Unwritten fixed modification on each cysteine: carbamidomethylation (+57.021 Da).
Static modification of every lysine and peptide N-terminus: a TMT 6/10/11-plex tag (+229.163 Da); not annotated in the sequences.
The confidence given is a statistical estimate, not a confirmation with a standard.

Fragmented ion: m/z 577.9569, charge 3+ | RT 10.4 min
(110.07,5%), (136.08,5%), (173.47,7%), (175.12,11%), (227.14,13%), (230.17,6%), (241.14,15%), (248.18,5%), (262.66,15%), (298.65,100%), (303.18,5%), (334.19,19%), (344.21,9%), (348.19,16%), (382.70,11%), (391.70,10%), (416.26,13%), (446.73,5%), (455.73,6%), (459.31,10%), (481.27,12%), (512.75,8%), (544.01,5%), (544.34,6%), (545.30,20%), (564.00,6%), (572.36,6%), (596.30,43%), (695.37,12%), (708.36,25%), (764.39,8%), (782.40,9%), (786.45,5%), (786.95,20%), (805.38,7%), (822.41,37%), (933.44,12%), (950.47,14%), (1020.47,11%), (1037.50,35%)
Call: NHDVSQNYELQR
Conf.: 99%
Theoretical neutral mass: 1730.8539 Da | Intensity explained: 80% | Bonds covered: 11 of 11 | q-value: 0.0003 | Protein: Ubiquitin carboxyl-terminal hydrolase-like protein (CTHT_0048760, G0SB37) | Organism: Chaetomium thermophilum | Residues whose order the peaks leave open: none
Annotated peaks:
* 110.07 = H immonium
* 136.08 = Y immonium
* 175.12 = y1
* 230.17 = tag ion
* 241.14 = b2^2+
* 298.65 = b3^2+
* 303.18 = y2
* 344.21 = b1
* 348.19 = b4^2+
* 382.70 = b5-H2O^2+
* 391.70 = b5^2+
* 416.26 = y3
* 446.73 = b6-H2O^2+
* 455.73 = b6^2+
* 481.27 = b2
* 512.75 = b7^2+
* 545.30 = y4
* 596.30 = b3
* 695.37 = b4
* 708.36 = y5
* 764.39 = b5-H2O
* 782.40 = b5
* 805.38 = y6-NH3
* 822.41 = y6
* 933.44 = y7-NH3
* 950.47 = y7
* 1020.47 = y8-NH3
* 1037.50 = y8

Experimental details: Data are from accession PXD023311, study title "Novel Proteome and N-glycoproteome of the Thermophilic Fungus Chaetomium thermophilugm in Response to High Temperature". Source species: Thermochaetoides thermophila. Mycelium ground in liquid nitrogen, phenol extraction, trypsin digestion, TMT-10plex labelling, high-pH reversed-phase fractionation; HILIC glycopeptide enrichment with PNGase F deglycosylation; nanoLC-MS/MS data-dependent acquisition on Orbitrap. Experimental condition: strain: CGMCC 3.17990; material: mycelium; medium: CCM medium; time: 3 days growth; temperature: 30, 50 and 55 °C mixed in one TMT set; fraction: 7. Proteins were proteolysed with trypsin. Run on Q Exactive Plus, fragmented with HCD.